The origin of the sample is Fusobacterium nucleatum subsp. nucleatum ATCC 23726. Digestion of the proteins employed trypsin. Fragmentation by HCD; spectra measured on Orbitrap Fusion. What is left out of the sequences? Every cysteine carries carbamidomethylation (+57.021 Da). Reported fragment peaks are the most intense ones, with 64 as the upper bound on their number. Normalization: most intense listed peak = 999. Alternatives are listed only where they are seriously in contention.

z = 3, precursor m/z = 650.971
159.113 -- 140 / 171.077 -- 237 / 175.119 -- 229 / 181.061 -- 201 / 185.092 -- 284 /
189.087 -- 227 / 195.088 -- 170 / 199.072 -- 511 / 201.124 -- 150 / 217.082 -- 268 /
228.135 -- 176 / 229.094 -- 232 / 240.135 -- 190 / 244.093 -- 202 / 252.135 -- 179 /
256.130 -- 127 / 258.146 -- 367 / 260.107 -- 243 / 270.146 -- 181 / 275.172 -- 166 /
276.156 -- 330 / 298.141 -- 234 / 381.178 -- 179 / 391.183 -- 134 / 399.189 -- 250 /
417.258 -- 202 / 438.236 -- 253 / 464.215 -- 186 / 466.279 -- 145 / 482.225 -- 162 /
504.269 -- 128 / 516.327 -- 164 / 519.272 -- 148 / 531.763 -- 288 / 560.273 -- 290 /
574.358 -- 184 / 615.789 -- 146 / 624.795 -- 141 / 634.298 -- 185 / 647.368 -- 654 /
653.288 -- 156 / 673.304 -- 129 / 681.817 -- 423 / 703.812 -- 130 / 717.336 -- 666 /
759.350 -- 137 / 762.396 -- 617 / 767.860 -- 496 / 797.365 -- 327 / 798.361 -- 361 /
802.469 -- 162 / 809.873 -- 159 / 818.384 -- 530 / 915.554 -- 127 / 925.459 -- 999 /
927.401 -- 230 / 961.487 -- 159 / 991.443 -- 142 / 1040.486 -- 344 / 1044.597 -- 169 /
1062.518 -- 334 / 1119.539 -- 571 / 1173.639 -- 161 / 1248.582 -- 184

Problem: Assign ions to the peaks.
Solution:
y3 +NRK	417.258
y4 +V	516.327
y5 +M	647.368
y6 +D	762.396
y7 +Y	925.459
y8 +H	1062.518
y8++	531.763
y9 +G	1119.539
y9++	560.273
y10 +E	1248.582
y10++	624.795
y11++ +N	681.817
y12++ +A	717.336
y13++ +T	767.860
y14++ +T	818.384
b2 +ES	217.082
y10-H2O++	615.789
y11-NH3++	673.304
y13-NH3++	759.350
y14-NH3++	809.873
b2-H2O	199.072
b3-H2O	298.141
b4-H2O	399.189
a2	189.087
int GH	195.088
int VT	201.124
int NE	244.093

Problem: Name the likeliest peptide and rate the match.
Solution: ESVTTANEGHYDMVNRK (0.99)
Likely co-fragmented peptide: KEEILDGKIEK (2+, m/z 651.37): b2 258.146, y2 276.156, y5 574.358, y7 802.469, y8 915.554, y9 1044.597, y10 1173.639